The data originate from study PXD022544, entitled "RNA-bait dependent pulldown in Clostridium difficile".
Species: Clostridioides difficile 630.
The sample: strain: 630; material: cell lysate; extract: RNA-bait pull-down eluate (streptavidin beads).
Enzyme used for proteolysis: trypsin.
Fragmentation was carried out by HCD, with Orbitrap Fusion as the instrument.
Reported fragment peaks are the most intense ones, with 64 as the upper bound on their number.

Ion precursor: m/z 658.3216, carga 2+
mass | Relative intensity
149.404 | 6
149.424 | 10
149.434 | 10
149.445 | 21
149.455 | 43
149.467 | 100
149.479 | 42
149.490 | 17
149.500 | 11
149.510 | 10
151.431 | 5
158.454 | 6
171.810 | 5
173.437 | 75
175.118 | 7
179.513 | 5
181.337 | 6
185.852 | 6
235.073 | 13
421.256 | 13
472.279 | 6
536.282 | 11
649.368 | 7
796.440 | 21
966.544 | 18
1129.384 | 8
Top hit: M[Oxidation]SDGLFLDVFR
P(correct): 0.99
Mods: oxidation on M1
Error: +0.6 ppm
Matched intensity: 19%
From protein: Isocitrate dehydrogenase NAD-dependent (icd, Q18A33)
Location: 176-186
Order not fixed by the main ion series: M1-S2, G4-L5, V9-F10
Peak labels: 796.440 [y6], 966.544 [y8], 235.073 [b2], 421.256 [y3], 536.282 [y4], 175.118 [y1], 649.368 [y5]